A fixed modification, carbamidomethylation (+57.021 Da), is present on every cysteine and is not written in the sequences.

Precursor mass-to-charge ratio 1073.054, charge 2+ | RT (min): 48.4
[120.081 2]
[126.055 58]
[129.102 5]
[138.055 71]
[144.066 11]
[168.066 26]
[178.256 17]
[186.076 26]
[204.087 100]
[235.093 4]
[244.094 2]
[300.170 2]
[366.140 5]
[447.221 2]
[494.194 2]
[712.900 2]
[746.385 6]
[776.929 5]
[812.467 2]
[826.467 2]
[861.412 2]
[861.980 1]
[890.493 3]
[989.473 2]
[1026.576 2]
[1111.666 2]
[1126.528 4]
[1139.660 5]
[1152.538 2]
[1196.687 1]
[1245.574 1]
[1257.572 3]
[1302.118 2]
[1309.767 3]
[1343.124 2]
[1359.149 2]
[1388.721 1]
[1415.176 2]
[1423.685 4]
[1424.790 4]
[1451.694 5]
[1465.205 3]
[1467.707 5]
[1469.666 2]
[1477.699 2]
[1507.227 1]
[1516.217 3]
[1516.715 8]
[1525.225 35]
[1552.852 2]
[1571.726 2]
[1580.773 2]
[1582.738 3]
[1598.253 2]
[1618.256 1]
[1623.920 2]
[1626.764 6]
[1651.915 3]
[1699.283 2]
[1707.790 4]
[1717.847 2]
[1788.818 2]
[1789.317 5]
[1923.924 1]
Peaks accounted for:
235.093	y2 +SE
494.194	y5 +AGM
1388.721	y13
1717.847	y16 +DVD
300.170	b2 +LW
1026.576	b8
1139.660	b9 +I
1196.687	b10 +G
1309.767	b11 +L
1424.790	b12 +D
712.900	b12^2
1552.852	b13 +Q
776.929	b13^2
1651.915	b14 +V
826.467	b14^2
861.980	b15^2 +A
890.493	b16^2 +G
1111.666	a9
1623.920	a14
Candidate sequences: {"LWKDVDRIIGLDQVAGMSE": 0.90}
Mods: none
Chemical formula: C94H153N25O30S
Matched intensity: 10%
Bonds covered: 13 of 18
Taxon: Homo sapiens
Order not fixed by the main ion series: L1-W2, D4-D6, R7-I8, S18-E19

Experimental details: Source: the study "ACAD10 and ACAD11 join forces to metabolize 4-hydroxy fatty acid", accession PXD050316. Sample organism: Homo sapiens. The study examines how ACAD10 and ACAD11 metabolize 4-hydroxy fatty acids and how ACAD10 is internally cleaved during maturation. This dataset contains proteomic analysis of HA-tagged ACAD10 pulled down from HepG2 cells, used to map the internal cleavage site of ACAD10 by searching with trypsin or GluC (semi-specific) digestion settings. The sample: material: cell lysate affinity pull-down; extract: anti-HA pull-down. Digestion was done with Glu-C. How were the spectra acquired? On Orbitrap Fusion Lumos, using HCD.